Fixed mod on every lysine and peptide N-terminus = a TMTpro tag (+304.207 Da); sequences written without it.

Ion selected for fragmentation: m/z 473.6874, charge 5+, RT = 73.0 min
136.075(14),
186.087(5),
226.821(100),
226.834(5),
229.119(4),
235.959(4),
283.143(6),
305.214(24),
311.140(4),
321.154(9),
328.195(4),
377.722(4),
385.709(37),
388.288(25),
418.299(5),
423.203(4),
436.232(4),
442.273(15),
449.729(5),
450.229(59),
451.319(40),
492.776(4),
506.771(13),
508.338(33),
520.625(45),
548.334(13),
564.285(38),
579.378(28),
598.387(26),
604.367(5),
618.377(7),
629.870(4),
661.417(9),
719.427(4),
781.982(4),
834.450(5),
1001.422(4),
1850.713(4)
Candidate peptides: {"HVGGDELDKLLAGK": "99%"}
Modified residues: only the fixed ones | Monoisotopic mass: 2363.3994 Da | Error: +0.5 ppm | Backbone bonds with an ion: 10 of 13 | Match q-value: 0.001
Peak assignments: y_1 at 451.319, y_2 at 508.338, y_3 at 579.378, b_1 at 442.273, b_4²⁺ at 328.195, b_5²⁺ at 385.709, b_6²⁺ at 450.229, b_7²⁺ at 506.771, b_8²⁺ at 564.285, b_9³⁺ at 520.625, int(LD) at 229.119, int(DK) at 548.334, int(LDK) at 661.417, whole tag at 305.214

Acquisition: The digestion used trypsin. The peptides were measured on Orbitrap Fusion Lumos.